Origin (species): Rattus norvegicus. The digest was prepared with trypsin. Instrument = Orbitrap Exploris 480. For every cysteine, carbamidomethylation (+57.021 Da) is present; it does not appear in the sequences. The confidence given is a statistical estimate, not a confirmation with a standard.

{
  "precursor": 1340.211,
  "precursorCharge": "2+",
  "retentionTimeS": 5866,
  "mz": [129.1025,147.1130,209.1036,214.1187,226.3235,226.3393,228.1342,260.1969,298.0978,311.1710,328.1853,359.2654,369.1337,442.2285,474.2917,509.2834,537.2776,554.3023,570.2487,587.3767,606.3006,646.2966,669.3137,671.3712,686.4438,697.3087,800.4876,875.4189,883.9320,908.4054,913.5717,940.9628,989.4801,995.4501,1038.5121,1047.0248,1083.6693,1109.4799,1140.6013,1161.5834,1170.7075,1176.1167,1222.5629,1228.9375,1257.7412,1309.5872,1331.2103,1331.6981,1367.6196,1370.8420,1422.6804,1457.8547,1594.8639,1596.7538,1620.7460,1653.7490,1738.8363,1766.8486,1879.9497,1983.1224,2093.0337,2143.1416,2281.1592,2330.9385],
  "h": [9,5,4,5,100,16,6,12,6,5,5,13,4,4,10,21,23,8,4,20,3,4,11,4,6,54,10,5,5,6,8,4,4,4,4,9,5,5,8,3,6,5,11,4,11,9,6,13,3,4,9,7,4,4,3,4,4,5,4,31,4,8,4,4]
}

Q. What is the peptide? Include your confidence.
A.
1. GASIAHCPNSNLSLSSGLLNVLDVLK (prob. 99%)

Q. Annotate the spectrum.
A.
y1: 147.1130
y2: 260.1969
y3: 359.2654
y4: 474.2917
y5: 587.3767
y6: 686.4438
y7: 800.4876
y8: 913.5717
y10: 1083.6693
y11: 1170.7075
y12: 1257.7412
y14: 1457.8547
y19: 1983.1224
y20: 2143.1416
y21++: 1140.6013
y22++: 1176.1167
b6: 537.2776
b7: 697.3087
b9: 908.4054
b11: 1109.4799
b12: 1222.5629
b13: 1309.5872
b14: 1422.6804
b16: 1596.7538
b18: 1766.8486
b18++: 883.9320
b21: 2093.0337
b21++: 1047.0248
y1-H2O: 129.1025
b4-H2O: 311.1710
b13-H2O++: 646.2966
b18-NH3++: 875.4189
b21-NH3++: 1038.5121
a6: 509.2834
a7: 669.3137
prec-H2O++: 1331.2103
prec-NH3++: 1331.6981
int. AH: 209.1036
int. NV: 214.1187
int. NL: 228.1342
int. HC: 298.0978
int. VLD: 328.1853
int. AHC: 369.1337
int. NVLD: 442.2285

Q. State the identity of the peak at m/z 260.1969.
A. Identity of m/z 260.1969: y2 - the last 2 residues (LK), charge 1+.

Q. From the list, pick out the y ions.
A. y1, y2, y3, y4, y5, y6, y7, y8, y10, y11, y12, y14, y19, y20, y21 and y22.